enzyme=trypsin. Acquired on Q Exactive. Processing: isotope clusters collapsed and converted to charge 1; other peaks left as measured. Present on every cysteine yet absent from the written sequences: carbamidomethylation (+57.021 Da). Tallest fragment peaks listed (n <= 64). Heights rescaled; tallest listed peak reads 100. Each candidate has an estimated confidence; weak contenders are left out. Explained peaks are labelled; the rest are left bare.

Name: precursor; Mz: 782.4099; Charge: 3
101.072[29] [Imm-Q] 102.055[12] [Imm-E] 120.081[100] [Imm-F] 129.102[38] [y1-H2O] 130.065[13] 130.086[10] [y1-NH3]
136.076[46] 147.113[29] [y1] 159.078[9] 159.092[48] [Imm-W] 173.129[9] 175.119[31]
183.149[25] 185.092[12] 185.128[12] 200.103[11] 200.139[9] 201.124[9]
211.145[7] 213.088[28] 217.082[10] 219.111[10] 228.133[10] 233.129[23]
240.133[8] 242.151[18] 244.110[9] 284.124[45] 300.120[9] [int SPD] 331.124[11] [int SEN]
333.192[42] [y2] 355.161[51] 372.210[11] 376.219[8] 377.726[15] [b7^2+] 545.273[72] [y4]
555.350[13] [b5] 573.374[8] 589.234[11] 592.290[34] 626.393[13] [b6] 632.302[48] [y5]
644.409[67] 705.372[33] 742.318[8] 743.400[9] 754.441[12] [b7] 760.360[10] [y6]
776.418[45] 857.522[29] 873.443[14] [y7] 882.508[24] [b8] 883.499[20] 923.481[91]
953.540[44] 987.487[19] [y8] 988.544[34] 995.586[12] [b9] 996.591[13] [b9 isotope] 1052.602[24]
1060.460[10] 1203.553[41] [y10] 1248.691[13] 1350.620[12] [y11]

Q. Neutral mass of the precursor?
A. 2344.208 Da, the result of (m/z minus 1.00728) times 3.

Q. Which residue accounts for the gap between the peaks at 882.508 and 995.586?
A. The two peaks differ by 113.078; this matches leucine or isoleucine (L/I), residue mass 113.084.

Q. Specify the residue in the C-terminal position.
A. Residue: lysine (K).

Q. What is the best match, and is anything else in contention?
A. KLEALAQQLFSENIQSPDWK (99%)

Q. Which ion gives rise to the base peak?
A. For m/z 120.081, the assignment is Imm-F: the immonium ion of phenylalanine.

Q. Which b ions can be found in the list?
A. b5, b6, b7, b8 and b9.

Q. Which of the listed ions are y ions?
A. y1, y2, y4, y5, y6, y7, y8, y10 and y11.

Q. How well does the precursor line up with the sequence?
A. The computed m/z is 782.4094; the error is therefore +0.7 ppm.